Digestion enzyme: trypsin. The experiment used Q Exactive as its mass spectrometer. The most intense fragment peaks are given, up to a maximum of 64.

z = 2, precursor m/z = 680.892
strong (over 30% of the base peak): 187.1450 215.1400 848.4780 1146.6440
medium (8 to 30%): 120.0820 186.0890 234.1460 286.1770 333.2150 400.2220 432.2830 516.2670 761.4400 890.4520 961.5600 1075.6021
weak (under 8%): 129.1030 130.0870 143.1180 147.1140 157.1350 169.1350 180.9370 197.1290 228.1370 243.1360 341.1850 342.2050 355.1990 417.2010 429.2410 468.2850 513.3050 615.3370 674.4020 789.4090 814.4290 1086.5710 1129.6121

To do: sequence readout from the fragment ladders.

Given a precursor m/z of 680.892 and a charge of 2+, the neutral mass equals 1359.769 Da.

y series from the C-terminal end, starting value H2O + H+ (19.018):
y1 147.1140: +128.0962 = K
y2 234.1460: +87.0320 = S
y3 333.2150: +99.0690 = V
y4 432.2830: +99.0680 = V
y? 761.4400: +329.1570 = unidentified residues
y? 848.4780: +87.0380 = S
y? 961.5600: +113.0820 = L/I
y? 1075.6021: +114.0421 = N
y? 1146.6440: +71.0419 = A
Whole peptide (MH+) minus the last y ion: 214.13 = possibly L/I + T (order not shown)

The b ladder begins at 1.007 (a proton) and is read from the N-terminus:
b2 215.1400: +214.1327 = possibly L/I + T (order not shown)
b3 286.1770: +71.0370 = A
b4 400.2220: +114.0450 = N
b5 513.3050: +113.0830 = L/I

Result: [214.1327]ANLS[329.1570]VVSK, incomplete where a mass is shown. L = Leu or Ile.

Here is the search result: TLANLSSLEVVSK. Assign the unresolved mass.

214.1327 Da is TL, whose residues add up to 214.132.
329.1570 Da is SLE, whose residues add up to 329.159.
Whole peptide: calculated 1359.761 Da, measured 1359.769.

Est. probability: 0.99
Peak annotations: 187.1450 a2 | 215.1400 b2 | 848.4780 y8 | 1146.6440 y11 | 234.1460 y2 | 186.0890 internal-AN | 333.2150 y3 | 761.4400 y7 | 1075.6021 y10 | 286.1770 b3 | 961.5600 y9 | 432.2830 y4 | 400.2220 b4 | 129.1030 y1-18 | 243.1360 internal-LE | 1129.6121 y11-17 | 513.3050 b5 | 417.2010 internal-SSLE | 147.1140 y1 | 130.0870 y1-17 | 197.1290 b2-18 | 228.1370 internal-NL | 342.2050 internal-LEV